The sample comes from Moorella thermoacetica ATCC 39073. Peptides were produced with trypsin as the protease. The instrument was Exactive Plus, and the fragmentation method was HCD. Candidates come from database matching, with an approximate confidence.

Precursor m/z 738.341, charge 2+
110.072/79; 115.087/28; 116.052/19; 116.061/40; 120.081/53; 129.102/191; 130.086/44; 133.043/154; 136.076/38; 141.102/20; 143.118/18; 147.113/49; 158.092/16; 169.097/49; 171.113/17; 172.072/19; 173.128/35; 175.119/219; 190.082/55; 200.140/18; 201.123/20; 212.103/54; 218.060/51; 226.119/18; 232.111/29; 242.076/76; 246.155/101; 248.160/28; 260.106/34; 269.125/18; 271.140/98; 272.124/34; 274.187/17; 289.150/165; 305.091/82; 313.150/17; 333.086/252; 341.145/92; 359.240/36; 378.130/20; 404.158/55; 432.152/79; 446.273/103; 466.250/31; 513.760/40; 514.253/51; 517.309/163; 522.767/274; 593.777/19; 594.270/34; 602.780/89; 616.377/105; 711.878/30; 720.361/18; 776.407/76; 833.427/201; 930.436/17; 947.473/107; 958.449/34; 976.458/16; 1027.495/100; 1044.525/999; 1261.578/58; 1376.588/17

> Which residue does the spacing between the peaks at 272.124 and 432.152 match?
It works out to 160.028, which fits cysteine (C) with carbamidomethylation (residue mass 160.031).

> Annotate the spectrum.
[(133.04, "Imm-C(cam)"), (143.12, "int. VA-28"), (158.09, "y1-17"), (171.11, "int. VA"), (172.07, "int. NG"), (173.13, "int. SI-28"), (175.12, "y1"), (201.12, "int. SI"), (212.10, "int. PN"), (218.06, "int. GC[+57.0215]"), (232.11, "int. C[+57.0215]V-28"), (246.16, "y2"), (260.11, "int. C[+57.0215]V"), (269.13, "int. PNG"), (272.12, "b3"), (333.09, "int. DGC[+57.0215]"), (359.24, "y3"), (404.16, "a4"), (432.15, "b4"), (446.27, "y4"), (513.76, "y10-18^2"), (514.25, "y10-17^2"), (517.31, "y5"), (522.77, "y10^2"), (593.78, "y11-18^2"), (594.27, "y11-17^2"), (602.78, "y11^2"), (616.38, "y6"), (776.41, "y7"), (833.43, "y8"), (947.47, "y9"), (1027.50, "y10-17"), (1044.53, "y10"), (1261.58, "y12")]

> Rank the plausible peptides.
VDGC[+57.0215]PNGC[+57.0215]VASIAR [99%]

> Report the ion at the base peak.
m/z 1044.525 is labelled y10, which refers to the last 10 residues (PNGCVASIAR), charge 1+.